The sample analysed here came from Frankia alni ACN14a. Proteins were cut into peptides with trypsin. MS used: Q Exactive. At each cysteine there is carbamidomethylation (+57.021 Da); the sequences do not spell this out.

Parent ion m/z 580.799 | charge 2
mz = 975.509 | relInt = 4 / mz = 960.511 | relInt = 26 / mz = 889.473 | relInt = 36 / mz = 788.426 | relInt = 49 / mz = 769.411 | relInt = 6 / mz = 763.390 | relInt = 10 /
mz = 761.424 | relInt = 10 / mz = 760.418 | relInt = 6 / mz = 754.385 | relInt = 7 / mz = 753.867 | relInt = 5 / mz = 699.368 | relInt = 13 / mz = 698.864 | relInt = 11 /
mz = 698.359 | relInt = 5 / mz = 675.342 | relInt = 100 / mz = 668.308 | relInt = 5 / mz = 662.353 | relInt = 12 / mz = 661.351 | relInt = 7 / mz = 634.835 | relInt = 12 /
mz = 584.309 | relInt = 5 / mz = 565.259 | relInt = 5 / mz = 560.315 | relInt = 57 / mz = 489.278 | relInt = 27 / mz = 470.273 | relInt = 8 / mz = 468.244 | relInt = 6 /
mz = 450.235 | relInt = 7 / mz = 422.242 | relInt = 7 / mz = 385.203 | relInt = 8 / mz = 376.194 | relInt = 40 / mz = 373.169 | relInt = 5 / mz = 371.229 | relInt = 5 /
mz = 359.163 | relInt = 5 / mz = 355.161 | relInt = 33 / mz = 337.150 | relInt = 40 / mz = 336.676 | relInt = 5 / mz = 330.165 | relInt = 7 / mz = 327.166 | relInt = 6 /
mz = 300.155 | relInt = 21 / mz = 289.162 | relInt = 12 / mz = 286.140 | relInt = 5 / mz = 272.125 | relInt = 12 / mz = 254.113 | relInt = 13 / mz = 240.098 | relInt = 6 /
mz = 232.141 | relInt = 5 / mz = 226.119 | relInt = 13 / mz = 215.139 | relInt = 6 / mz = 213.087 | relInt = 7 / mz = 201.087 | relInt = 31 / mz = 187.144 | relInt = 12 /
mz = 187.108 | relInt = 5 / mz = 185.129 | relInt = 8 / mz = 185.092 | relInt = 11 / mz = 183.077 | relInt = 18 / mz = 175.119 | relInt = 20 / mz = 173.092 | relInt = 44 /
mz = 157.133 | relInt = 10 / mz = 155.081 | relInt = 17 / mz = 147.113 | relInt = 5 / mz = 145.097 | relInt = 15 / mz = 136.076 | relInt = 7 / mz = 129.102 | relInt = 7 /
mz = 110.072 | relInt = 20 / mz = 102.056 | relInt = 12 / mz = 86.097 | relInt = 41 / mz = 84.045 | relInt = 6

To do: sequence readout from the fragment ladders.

For precursor m/z 580.799 and charge 2+: neutral mass 1159.583 Da.

y series (read from the C-terminus; start 19.018, water plus a proton):
y1 175.119: +156.101 = R
y2 232.141: +57.022 = G
y3 289.162: +57.021 = G
y4 376.194: +87.032 = S
y5 489.278: +113.084 = L/I
y6 560.315: +71.037 = A
y7 675.342: +115.027 = D
y8 788.426: +113.084 = L/I
y9 889.473: +101.047 = T
y10 960.511: +71.038 = A
From the end of the y ladder to the whole peptide (MH+): 200.08 = possibly A + E

b ions in order from the N-terminus, measured from a proton (1.007):
b2 201.087: +200.080 = possibly A + E
b3 272.125: +71.038 = A
b4 373.169: +101.044 = T

Together the steps give [200.080]ATLDALSGGR, with each open stretch written as its mass. Leu and Ile weigh the same, so both are written L.

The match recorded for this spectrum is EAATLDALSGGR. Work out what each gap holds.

200.080 Da is EA, whose residues add up to 200.080.
Peptide mass: 1159.583 Da (calculated).

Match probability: 0.99
Ion assignments: y(7) (675.342), y(6) (560.315), y(8) (788.426), a(2) (173.092), imm. L/I (86.097), y(4) (376.194), y(9) (889.473), b(4)-H2O (355.161), b(2) (201.087), y(5) (489.278), y(10) (960.511), internal LDA (300.155), y(1) (175.119), b(2)-H2O (183.077), b(3)-H2O (254.113), internal TL-CO (187.144), a(1) (102.056), y(3) (289.162), b(3) (272.125), internal AL-CO (157.133), internal AL (185.129), internal TLD (330.165), internal TL (215.139), b(5)-H2O (468.244), imm. E-H2O (84.045), b(4) (373.169), y(2) (232.141)